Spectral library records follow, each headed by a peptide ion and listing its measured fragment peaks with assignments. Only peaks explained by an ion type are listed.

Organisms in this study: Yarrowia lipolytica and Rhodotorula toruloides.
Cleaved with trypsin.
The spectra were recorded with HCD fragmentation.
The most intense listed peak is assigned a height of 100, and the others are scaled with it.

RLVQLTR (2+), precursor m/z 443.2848
112.086 5 immonium R-NH3
157.107 6 y1-H2O
158.092 10 y1-NH3
175.118 40 y1
187.143 20 internal LT-CO
215.139 4 internal LT
249.163 3 b4++
253.166 3 b2-NH3
259.139 10 y2-NH3
270.194 3 b2
356.230 3 b6++
369.259 5 b3
372.224 2 y3-NH3
389.253 2 y3
434.279 14 precursor-H2O++
434.771 100 precursor-NH3++
480.290 3 b4-NH3
497.319 17 b4
517.308 5 y4
582.408 10 a5
593.374 4 b5-NH3
610.403 20 b5
616.377 17 y5
683.453 10 a6
693.438 6 b6-H2O
694.428 3 b6-NH3
711.451 25 b6
712.438 2 y6-NH3
729.461 31 y6
Assignment confidence: 99%

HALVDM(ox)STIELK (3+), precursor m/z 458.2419
110.070 22 immonium H
129.101 22 y1-H2O
130.085 17 y1-NH3
147.112 28 y1
181.108 9 a2
187.143 13 internal TI-CO
197.129 8 internal TI-H2O
209.102 44 b2
215.138 9 internal TI
242.186 5 y2-H2O
243.133 10 internal IE
260.196 51 y2
263.069 7 internal DM(ox)
304.176 17 b3-H2O
322.186 40 b3
333.159 6 b6-H2O++
336.700 8 y6-H2O++
342.162 25 b6++
344.181 6 internal TIE
371.228 19 y3-H2O
389.238 17 y3
393.262 7 a4
419.226 6 y7++
421.255 42 b4
427.196 6 b8-H2O++
436.909 25 precursor-CH4SO+++
502.324 44 y4
518.272 6 b5-H2O
536.283 100 b5
603.370 36 y5
619.317 8 b6-CH4SO
672.389 6 y6-H2O
683.317 13 b6
690.403 57 y6
752.343 8 b7-H2O
Assignment confidence: 99%

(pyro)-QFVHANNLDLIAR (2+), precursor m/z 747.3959
110.070 48 immonium H
120.079 9 immonium F
175.118 18 y1
209.102 11 internal HA
229.126 5 y2-NH3
246.156 14 y2
467.238 29 a4
472.324 27 y4
495.234 61 b4
559.806 10 y10-H2O++
560.296 12 y10-NH3++
566.273 25 b5
568.811 78 y10++
587.353 7 y5
618.349 8 y11++
680.310 9 b6
700.436 9 y6
738.391 11 precursor-H2O++
738.882 55 precursor-NH3++
794.361 10 b7
814.477 16 y7
911.483 9 y8-NH3
928.521 69 y8
982.535 7 y9-NH3
999.557 100 y9
1022.468 17 b9
1135.557 11 b10
1136.622 16 y10
1248.635 14 b11
Assignment confidence: 99%